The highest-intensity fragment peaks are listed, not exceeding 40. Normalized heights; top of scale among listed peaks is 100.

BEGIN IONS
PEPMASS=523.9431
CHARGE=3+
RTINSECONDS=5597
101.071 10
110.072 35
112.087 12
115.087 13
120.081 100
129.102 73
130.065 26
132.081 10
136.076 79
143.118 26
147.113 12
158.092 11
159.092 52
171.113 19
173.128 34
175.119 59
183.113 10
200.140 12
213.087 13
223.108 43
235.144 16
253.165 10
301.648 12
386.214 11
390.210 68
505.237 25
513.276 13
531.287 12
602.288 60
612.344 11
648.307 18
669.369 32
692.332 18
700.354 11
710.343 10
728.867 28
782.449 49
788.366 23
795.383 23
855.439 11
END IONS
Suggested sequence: LGVLRQDWPDTNR, near certain
Modified residues: none | Molecular formula: C68H108N22O21 | Calculated mass: 1568.8059 Da | Share of listed intensity explained: 43% | Cleavages seen: 7 of 12 | Protein match: [F-actin]-monooxygenase MICAL1 (MICAL1, Q8TDZ2) | Measured neutral mass: 1568.807 Da | Residues the ladder does not order: V3-D7, T11-N12
Matched peaks: 101.07 = Imm-Q, 112.09 = Imm-R-NH3, 143.12 = a2, 158.09 = y1-NH3, 159.09 = Imm-W, 171.11 = b2, 175.12 = y1, 301.65 = y5(2+), 390.21 = y3, 505.24 = y4, 513.28 = int LRQD, 602.29 = y5, 700.35 = y11(2+), 728.87 = y12(2+), 782.45 = b7, 788.37 = y6

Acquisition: The sample was taken from Homo sapiens. Recorded for this sample: material: peripheral blood mononuclear cells; treatment: untreated control; extract: cytoplasmic proteins; method: LC-MS/MS, Q Exactive. Proteolysis was carried out with trypsin. Method used for fragmentation: HCD.